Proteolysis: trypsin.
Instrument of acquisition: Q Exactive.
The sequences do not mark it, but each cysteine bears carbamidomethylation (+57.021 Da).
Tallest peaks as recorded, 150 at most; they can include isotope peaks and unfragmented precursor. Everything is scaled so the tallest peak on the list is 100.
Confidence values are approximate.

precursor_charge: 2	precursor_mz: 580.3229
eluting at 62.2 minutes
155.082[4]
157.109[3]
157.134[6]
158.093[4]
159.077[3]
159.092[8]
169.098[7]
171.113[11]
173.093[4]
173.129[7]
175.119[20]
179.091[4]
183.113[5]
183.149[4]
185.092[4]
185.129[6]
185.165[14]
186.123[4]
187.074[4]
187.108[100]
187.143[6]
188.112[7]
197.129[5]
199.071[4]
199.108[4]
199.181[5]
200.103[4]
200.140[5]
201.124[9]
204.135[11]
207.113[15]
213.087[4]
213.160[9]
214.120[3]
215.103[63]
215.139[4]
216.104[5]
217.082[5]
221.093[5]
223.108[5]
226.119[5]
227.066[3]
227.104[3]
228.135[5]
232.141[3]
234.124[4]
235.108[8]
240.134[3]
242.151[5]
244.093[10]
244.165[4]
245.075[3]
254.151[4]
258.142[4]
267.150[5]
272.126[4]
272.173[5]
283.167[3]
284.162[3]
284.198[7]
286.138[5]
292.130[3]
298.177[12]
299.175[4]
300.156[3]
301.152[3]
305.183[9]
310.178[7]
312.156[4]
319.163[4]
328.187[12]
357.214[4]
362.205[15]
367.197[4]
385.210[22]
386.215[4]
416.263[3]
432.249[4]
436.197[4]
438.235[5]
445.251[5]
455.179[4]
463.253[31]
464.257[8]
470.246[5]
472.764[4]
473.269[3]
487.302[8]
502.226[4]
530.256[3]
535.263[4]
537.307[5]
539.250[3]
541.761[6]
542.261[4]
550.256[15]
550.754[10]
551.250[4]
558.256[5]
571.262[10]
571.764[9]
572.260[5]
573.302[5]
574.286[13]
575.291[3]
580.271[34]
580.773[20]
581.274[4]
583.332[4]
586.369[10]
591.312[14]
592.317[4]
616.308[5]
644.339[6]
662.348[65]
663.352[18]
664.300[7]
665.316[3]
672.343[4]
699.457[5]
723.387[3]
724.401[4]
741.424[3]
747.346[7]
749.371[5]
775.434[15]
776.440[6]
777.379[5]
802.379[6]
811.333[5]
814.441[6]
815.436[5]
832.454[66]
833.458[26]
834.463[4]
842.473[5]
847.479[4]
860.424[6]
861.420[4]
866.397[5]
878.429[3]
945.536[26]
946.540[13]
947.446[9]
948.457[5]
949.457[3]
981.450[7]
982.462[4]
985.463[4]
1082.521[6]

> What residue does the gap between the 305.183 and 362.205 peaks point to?
The spacing comes out at 57.022. That corresponds to glycine (G), residue mass 57.021.

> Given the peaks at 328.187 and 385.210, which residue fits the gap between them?
Spacing 57.023 -> glycine (G), residue mass 57.021.

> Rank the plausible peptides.
1. DVLGIAQTGTGK | very high, 99%

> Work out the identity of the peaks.
y2 at 204.14, y3 at 305.18, y4 at 362.21, y5 at 463.25, y6 at 591.31, y7 at 662.35, y8 at 775.43, y9 at 832.45, y10 at 945.54, b2 at 215.10, b3 at 328.19, b4 at 385.21, y2-H2O at 186.12, y6-H2O at 573.30, y6-NH3 at 574.29, y7-H2O at 644.34, y9-H2O at 814.44, b3-H2O at 310.18, b4-H2O at 367.20, a2 at 187.11, a4 at 357.21, int IA-CO at 157.13, int TG at 159.08, int LG at 171.11, int IA at 185.13, int VL-CO at 185.17, int AQ at 200.10, int VL at 213.16, int GIA at 242.15, int LGI at 284.20, int AQT at 301.15, a2 iso1 at 188.11, b2 iso1 at 216.10, b4 iso1 at 386.22, y5 iso1 at 464.26, y6-NH3 iso1 at 575.29, y6 iso1 at 592.32, y7 iso1 at 663.35, y8 iso1 at 776.44, y9 iso1 at 833.46, y9 iso2 at 834.46, y10 iso1 at 946.54

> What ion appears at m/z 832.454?
That's y9 at m/z 832.454, in other words the last 9 residues (GIAQTGTGK), charge 1+.

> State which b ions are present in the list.
b2, b3 and b4.